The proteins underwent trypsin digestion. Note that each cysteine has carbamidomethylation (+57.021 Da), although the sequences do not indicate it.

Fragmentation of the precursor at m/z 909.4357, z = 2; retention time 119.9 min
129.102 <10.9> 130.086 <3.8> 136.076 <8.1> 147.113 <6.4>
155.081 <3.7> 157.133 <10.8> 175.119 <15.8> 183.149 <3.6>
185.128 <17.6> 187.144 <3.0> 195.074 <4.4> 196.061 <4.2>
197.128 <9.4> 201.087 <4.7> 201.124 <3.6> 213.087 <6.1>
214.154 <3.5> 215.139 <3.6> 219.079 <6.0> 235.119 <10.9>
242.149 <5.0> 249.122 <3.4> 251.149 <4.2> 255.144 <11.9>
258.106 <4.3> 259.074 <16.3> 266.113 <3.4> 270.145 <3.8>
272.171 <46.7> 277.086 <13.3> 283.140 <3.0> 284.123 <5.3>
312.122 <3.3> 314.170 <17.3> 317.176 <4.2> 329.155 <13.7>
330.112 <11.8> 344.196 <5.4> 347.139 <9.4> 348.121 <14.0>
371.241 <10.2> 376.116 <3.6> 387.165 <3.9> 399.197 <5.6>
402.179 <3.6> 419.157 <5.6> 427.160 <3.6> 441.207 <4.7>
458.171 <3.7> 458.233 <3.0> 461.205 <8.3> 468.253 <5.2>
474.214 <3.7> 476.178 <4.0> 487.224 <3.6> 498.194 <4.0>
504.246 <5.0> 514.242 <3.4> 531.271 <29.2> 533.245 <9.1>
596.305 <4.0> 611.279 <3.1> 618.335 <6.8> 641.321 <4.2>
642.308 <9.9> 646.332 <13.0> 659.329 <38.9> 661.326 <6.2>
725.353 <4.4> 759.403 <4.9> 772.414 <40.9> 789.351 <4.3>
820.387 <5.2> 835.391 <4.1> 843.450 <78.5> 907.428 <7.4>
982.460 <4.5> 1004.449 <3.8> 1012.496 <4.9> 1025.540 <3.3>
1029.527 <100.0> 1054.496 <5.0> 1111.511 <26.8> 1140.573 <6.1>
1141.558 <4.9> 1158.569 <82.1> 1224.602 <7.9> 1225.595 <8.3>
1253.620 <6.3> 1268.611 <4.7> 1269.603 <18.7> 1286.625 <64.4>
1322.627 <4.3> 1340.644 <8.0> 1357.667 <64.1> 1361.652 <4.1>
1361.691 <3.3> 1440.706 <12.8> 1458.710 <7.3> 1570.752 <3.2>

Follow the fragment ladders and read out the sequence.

A neutral mass of 1816.857 Da follows from the precursor at m/z 909.4357 with charge 2+.

From a start of water plus a proton (19.018), the y ions read from the C-terminal end:
y1 175.119: +156.101 = R
y2 272.171: +97.052 = P
y3 371.241: +99.070 = V
y4 531.271: +160.030 = C(+57.02)
y5 659.329: +128.058 = Q
y6 772.414: +113.085 = L/I
y7 843.450: +71.036 = A
y8 1029.527: +186.077 = W
y9 1158.569: +129.042 = E
y10 1286.625: +128.056 = Q
y11 1357.667: +71.042 = A
Beyond the last y ion, up to the whole peptide (MH+): 460.20 = residues not identified by this step

Start at 1.007 (a proton) and follow the b series from the N-terminus:
b2 185.128: +184.121 = a gap that may be A + L/I (this step gives no order)
b3 314.170: +129.042 = E
b4 461.205: +147.035 = M(+15.99)
b? 789.351: +328.146 = residues not identified by this step

From these steps alone: [184.121 Da]EM[+15.9949]AQEWALQCVPR. L is written for L/I.

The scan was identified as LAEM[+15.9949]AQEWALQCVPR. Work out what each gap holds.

184.121 Da is LA, whose residues add up to 184.121.
Its calculated mass is 1816.860 Da, and the precursor gives 1816.857.

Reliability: firm
Fragment assignments:
157.13 a2+
175.12 y1+
185.13 b2+
197.13 internal-VP
201.09 internal-AE
214.15 internal-LQ-CO
219.08 internal-M[+15.9949]A
242.15 internal-LQ
255.14 y2-NH3+
259.07 internal-EM[+15.9949]-H2O
272.17 y2+
277.09 internal-EM[+15.9949]
314.17 b3+
330.11 internal-AEM[+15.9949]-H2O
347.14 internal-M[+15.9949]AQ
348.12 internal-AEM[+15.9949]
371.24 y3+
387.17 internal-EWA
402.18 internal-LQC
419.16 internal-AEM[+15.9949]A
461.21 b4+
476.18 internal-EM[+15.9949]AQ
531.27 y4+
596.31 b6-CH4SO+
642.31 y5-NH3+
659.33 y5+
772.41 y6+
789.35 b7+
843.45 y7+
982.46 b9-CH4SO+
1012.50 y8-NH3+
1029.53 y8+
1158.57 y9+
1268.61 y10-H2O+
1269.60 b11-H2O+
1286.63 y10+
1340.64 y11-NH3+
1357.67 y11+
1440.71 y12-CH4SO+